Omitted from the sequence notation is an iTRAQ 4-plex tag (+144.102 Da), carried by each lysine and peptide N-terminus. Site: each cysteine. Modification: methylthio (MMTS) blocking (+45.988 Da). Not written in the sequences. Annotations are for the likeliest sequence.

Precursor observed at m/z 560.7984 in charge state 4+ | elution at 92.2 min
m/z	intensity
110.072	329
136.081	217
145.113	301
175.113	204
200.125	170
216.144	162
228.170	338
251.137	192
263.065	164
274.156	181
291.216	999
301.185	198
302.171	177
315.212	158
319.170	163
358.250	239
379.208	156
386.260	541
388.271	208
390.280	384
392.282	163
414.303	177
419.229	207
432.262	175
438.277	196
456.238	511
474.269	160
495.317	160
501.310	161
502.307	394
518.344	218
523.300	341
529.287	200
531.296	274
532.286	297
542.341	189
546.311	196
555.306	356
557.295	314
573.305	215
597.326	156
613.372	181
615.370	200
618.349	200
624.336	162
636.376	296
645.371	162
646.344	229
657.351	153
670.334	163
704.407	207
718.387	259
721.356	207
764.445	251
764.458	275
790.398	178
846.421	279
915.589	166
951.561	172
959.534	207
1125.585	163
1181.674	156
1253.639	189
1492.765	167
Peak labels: 319.170: y3+, 456.238: y4+, 555.306: y5+, 846.421: y8+, 573.305: y16+++, 764.458: b5+, 432.262: b6++, 1125.585: b8+, 495.317: a3+, 110.072: imm(H)
Possible peptides:
* LQHLQVM[Oxidation]DGVIGAYVHGSR [fairly high]
Elemental formula: C95[13C]3H158N29[15N]O28S
Calculated monoisotopic mass: 2239.1654 Da
Precursor error: -0.4 ppm
Intensity explained: 17%
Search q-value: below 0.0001
Protein: Elongation factor Ts (tsf, B5EQP9)
Residues: 138-156
Order not fixed by the main ion series: L1-H3, L4-Q5, M7-D8, G9-I11, G12-Y14, G17-R19

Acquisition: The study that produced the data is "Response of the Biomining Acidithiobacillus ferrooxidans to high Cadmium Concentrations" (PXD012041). The sample was sourced from Acidithiobacillus ferrooxidans ATCC 53993. Digest: trypsin. Analysis was carried out on TripleTOF 5600.